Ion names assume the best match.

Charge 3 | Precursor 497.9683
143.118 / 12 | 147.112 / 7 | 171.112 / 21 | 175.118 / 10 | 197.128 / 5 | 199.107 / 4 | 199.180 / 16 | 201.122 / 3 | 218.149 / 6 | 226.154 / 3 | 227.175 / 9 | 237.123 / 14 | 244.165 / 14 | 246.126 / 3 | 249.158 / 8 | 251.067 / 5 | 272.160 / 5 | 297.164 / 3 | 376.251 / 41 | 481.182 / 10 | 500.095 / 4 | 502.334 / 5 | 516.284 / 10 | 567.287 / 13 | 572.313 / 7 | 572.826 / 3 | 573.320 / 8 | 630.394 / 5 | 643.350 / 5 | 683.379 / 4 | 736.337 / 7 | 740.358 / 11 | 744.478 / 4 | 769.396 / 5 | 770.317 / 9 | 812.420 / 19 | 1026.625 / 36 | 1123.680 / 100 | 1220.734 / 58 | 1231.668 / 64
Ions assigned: 147.112 -> y1, 502.334 -> y4, 630.394 -> y5, 1026.625 -> y9, 1123.680 -> y10, 1220.734 -> y11, 171.112 -> b2, 272.160 -> b3, 143.118 -> a2, 244.165 -> a3, 199.107 -> int. TP
Putative IDs:
1. VATPPPSVLQLNKK (prob. 99%)
Formula: C68H118N18O19
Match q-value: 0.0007
Protein match: Tensin-3 (TNS3, Q68CZ2)
Residues: 1212-1225
Species: Homo sapiens
Measured neutral mass: 1490.883 Da

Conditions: Sampled organism(s): Homo sapiens. Protease for the digest: trypsin. These spectra were measured on Q Exactive.